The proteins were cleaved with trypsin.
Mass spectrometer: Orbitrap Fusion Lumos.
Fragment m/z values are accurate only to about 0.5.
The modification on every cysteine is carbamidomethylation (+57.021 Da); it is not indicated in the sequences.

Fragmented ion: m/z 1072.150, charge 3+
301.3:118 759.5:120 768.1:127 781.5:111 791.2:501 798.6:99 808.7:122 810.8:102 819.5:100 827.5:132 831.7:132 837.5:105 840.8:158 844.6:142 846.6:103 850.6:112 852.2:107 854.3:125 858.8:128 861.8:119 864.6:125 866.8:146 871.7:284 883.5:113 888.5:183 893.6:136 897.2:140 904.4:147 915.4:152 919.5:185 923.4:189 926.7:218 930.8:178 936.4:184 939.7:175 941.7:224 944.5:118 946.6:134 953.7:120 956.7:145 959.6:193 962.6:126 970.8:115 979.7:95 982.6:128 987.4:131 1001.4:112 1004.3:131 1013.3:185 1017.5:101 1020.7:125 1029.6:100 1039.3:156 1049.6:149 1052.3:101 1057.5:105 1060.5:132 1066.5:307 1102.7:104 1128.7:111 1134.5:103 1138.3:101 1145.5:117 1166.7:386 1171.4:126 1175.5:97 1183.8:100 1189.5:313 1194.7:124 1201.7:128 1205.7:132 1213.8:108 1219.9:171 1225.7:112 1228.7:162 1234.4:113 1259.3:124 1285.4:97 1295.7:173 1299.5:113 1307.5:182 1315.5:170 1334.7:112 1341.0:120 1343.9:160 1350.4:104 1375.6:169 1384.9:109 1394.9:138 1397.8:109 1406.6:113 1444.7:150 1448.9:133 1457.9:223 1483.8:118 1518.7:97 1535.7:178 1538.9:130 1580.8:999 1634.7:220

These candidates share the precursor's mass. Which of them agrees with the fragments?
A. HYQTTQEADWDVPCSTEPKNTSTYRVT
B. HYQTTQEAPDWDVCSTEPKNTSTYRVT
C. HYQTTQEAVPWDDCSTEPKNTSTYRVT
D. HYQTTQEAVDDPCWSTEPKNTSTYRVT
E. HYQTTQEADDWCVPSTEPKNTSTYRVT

E
Looking at matched b and y ions, we get 16 for A, 17 for B, 15 for C, 16 for D and 24 for E.

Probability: 99%
Assignments: {"b2": 301.3, "y14^2": 791.2, "y7": 827.5, "y15^2": 840.8, "b7": 888.5, "b8": 959.6, "b9-NH3": 1057.5, "parent-H2O^3": 1066.5, "y19^2 or b19-H2O^2": 1128.7, "y10": 1166.7, "b10": 1189.5, "b20^2": 1194.7, "y21^2": 1228.7, "y11": 1295.7, "b11": 1375.6, "y25^2": 1457.9, "y13": 1483.8, "b12": 1535.7, "y14": 1580.8, "b13": 1634.7}